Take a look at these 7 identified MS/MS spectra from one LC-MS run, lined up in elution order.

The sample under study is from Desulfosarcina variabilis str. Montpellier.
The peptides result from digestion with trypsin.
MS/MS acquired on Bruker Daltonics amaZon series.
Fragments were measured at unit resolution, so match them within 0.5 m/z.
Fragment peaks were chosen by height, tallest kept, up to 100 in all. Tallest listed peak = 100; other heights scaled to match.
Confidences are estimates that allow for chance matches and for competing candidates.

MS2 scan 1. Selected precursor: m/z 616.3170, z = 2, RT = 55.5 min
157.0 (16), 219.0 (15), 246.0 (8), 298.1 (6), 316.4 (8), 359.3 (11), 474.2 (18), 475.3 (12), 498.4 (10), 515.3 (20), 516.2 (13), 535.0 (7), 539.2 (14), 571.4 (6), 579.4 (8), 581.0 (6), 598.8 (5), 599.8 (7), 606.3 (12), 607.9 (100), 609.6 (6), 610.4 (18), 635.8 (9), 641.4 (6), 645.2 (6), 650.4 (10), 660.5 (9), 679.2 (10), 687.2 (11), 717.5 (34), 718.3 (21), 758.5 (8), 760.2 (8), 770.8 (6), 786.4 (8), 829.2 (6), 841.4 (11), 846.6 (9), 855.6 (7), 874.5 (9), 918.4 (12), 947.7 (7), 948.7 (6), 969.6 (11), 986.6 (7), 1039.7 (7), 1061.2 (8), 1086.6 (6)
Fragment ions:
717.5 y7
515.3 b5
474.2 y4
157.0 b2
359.3 y3
969.6 b10-NH3
498.4 b5-NH3
660.5 y6
846.6 y8
758.5 b8
246.0 y2
986.6 b10
947.7 y9
855.6 b9-H2O
1039.7 b11-H2O
641.4 b7-H2O
Leading candidate: VGQTEGSVDLAR 0.99
Formula: C50H86N16O20

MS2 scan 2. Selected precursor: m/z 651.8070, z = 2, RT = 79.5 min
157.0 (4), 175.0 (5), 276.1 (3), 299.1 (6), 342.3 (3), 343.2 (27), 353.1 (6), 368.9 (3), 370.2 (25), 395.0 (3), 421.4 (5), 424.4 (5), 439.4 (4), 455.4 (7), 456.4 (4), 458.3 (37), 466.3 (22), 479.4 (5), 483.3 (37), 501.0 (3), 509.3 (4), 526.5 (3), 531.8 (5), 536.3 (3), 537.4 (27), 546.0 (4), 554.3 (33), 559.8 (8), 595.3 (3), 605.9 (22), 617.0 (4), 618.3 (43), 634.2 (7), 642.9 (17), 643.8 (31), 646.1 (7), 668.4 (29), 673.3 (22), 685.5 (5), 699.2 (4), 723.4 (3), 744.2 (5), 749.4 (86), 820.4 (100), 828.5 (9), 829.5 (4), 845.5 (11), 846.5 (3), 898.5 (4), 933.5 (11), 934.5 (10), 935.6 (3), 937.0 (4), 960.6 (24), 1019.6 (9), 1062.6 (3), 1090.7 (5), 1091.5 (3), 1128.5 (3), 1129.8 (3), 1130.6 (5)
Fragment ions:
820.4 y7
749.4 y6
618.3 y5
458.3 y4
483.3 b5
554.3 b6
643.8 parent-NH3 2+
668.4 b7-NH3
537.4 b6-NH3
343.2 y3
370.2 b4
960.6 b9
466.3 b5-NH3
642.9 parent-H2O 2+
845.5 b8
933.5 y8
828.5 b8-NH3
559.8 y10 2+
455.4 a5
353.1 b4-NH3
299.1 b3
685.5 b7
829.5 b8-NH3 M+1
595.3 y11 2+
536.3 b6-H2O
342.3 a4
1128.5 b11
846.5 b8 M+1
Leading candidate: IANAIAMC(+57.02)DPAR 0.99
Formula: C53H91N17O17S2

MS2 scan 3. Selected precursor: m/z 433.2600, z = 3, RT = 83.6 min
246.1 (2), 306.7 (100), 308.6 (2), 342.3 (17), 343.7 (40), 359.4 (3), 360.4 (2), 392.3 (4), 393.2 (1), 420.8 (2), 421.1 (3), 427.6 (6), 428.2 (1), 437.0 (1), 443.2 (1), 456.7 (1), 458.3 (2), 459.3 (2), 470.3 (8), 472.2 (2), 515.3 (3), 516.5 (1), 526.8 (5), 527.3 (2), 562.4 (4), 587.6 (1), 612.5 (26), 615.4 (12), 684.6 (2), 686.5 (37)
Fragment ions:
306.7 y6 2+
343.7 b6 2+
686.5 b6
612.5 y6
342.3 y7 2+ or y3-NH3
615.4 b5
470.3 b9 2+
427.6 parent-H2O 3+
526.8 b10 2+
359.4 y3
515.3 y5
421.1 b8 2+
Leading candidate: RVEMVAPGVIAR 0.99
Formula: C56H100N18O15S

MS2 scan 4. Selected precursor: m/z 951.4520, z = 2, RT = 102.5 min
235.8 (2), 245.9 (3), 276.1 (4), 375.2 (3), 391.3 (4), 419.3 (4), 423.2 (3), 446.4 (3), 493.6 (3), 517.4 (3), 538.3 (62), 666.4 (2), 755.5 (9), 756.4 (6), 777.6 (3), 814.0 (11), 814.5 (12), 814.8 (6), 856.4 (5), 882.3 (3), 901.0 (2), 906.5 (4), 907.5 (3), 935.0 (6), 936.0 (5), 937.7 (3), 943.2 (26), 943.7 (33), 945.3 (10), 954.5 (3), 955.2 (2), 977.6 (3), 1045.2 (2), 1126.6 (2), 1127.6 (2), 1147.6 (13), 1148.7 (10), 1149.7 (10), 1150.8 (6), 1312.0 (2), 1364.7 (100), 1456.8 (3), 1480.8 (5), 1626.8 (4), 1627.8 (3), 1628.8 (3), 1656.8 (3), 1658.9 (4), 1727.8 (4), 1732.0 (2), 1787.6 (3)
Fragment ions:
1364.7 y12
538.3 b4
1147.6 y10
814.0 y14 2+
1148.7 y10 M+1
755.5 b6
1727.8 b15
1626.8 y14
276.1 b2
446.4 y4
423.2 b3
1627.8 y14 M+1
517.4 y5
1456.8 b12
1656.8 b14
1126.6 b9
Leading candidate: FKFDGC(+57.02)PNC(+57.02)C(+57.02)VASIAR 0.99
Formula: C80H124N24O24S3

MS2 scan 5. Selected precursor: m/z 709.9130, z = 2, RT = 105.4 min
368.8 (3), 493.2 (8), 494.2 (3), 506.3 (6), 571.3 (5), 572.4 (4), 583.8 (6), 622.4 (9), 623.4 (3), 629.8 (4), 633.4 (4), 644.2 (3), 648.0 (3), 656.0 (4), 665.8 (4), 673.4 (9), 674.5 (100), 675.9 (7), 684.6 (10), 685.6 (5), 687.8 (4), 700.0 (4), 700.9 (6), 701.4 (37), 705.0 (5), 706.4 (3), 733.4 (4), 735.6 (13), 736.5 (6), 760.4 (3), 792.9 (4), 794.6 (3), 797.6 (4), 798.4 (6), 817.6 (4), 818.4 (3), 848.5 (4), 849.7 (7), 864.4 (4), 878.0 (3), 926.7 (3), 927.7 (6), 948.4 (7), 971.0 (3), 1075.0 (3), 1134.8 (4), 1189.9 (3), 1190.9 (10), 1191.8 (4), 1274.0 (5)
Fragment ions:
735.6 y6
684.6 b6
622.4 y5
493.2 y4
736.5 y6 M+1
685.6 b6 M+1
571.3 b5
797.6 b7
848.5 y7
926.7 b8
623.4 y5 M+1
1189.9 y10
494.2 y4 M+1
Leading candidate: TKDLLILESQMK 0.99
Formula: C62H111N15O20S

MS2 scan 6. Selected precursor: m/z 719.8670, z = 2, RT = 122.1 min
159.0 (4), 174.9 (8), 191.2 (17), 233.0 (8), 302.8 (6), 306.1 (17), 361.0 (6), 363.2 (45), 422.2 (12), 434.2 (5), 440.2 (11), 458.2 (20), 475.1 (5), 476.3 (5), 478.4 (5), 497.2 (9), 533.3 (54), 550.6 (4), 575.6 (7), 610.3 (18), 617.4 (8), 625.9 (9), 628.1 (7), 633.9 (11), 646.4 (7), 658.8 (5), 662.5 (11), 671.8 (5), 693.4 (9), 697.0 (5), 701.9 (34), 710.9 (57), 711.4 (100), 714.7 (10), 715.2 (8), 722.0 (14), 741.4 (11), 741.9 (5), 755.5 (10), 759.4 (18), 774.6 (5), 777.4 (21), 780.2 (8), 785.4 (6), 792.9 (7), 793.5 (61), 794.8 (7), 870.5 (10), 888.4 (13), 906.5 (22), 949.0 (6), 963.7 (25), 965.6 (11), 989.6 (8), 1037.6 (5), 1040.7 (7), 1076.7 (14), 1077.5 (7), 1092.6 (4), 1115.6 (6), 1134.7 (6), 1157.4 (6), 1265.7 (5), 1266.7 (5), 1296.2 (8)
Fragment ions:
793.5 y7
710.9 parent-H2O 2+
533.3 y5 or b6
363.2 y3
963.7 y9 or b10
906.5 y8 or b9
777.4 b8
458.2 b5-H2O or y4-H2O
759.4 b8-H2O
306.1 y2
1076.7 b11
888.4 b9-H2O or y8-H2O
662.5 y6
625.9 y12 2+
174.9 y1
646.4 b7
1077.5 b11 M+1
575.6 y11 2+
1115.6 b12-H2O
Leading candidate: STTSVGLMEGLGMR 0.99
Formula: C58H103N17O21S2

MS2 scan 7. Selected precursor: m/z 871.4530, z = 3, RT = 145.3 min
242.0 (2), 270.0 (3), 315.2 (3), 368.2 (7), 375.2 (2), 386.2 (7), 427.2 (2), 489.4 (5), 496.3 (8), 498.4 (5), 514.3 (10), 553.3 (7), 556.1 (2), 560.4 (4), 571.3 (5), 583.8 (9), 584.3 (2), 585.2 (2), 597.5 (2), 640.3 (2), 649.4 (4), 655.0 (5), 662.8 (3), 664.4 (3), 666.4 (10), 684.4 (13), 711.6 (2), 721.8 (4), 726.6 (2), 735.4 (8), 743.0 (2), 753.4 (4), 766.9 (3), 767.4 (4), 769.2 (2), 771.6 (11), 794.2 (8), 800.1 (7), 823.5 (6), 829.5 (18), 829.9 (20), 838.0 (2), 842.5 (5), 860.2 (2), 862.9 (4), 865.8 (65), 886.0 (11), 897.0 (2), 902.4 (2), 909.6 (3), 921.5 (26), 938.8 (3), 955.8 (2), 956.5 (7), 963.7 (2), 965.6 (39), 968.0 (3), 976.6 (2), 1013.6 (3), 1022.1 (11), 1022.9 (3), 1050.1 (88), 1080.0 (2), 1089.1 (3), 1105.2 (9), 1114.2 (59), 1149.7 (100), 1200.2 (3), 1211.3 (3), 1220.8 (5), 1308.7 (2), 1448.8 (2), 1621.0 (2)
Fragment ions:
1149.7 y21 2+
1050.1 y19 2+
865.8 parent-H2O 3+
1114.2 y20 2+
921.5 y16 2+
829.5 y14 2+
684.4 b8
771.6 b9
886.0 y15 2+
666.4 b8-H2O
514.3 b6
1105.2 y20-H2O 2+
583.8 y10 2+
496.3 b6-H2O
386.2 b5
368.2 b5-H2O
571.3 b7
842.5 b10
753.4 b9-H2O
721.8 y12 2+
315.2 b4
664.4 y5-NH3
766.9 y21 3+
976.6 y8-H2O
Leading candidate: SGAVAQGLSAINTYIGDNAKEDYVR 0.90
Formula: C112H178N32O40